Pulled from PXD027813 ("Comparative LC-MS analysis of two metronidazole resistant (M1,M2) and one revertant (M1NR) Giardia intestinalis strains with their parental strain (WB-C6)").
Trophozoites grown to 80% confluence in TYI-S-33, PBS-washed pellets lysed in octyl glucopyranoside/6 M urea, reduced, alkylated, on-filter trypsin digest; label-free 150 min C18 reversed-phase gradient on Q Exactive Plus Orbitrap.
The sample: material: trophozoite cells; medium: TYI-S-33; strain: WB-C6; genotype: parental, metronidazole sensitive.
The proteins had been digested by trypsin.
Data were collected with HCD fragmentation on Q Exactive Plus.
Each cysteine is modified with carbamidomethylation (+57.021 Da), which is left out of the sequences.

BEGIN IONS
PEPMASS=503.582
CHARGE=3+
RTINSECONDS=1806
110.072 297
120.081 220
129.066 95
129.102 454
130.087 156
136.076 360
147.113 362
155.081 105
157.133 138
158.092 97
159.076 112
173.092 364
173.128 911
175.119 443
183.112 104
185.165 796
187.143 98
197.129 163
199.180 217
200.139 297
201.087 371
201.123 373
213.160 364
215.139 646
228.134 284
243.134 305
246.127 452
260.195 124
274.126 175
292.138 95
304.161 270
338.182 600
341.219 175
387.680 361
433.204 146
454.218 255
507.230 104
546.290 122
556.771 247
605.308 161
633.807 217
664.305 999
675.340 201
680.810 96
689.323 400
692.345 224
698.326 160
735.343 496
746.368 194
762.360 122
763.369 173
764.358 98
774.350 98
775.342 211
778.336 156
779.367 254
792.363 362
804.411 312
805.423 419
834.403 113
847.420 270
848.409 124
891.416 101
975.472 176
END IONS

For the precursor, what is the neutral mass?
Using (m/z − 1.00728) × 3, the mass is 1507.724 Da.

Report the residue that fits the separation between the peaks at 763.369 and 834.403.
The spacing comes out at 71.034. That corresponds to alanine (A), residue mass 71.037.

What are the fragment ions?
110.07 [immonium H] | 158.09 [y1-NH3] | 175.12 [y1] | 215.14 [a2] | 243.13 [b2] | 292.14 [GPH internal] | 304.16 [y2] | 433.20 [y3] | 546.29 [y4] | 556.77 [y9^2] | 605.31 [y10^2] | 633.81 [y11^2] | 664.31 [PHQTAE internal] | 675.34 [y5] | 689.32 [y12-H2O^2] | 698.33 [y12^2] | 746.37 [y6] | 763.37 [b7] | 834.40 [b8] | 847.42 [y7] | 975.47 [y8]

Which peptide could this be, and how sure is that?
IEGPHQTAEIEER (prob. 0.99)

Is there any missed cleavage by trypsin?
It has none.

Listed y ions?
y1, y2, y3, y4, y5, y6, y7, y8, y9, y10, y11 and y12.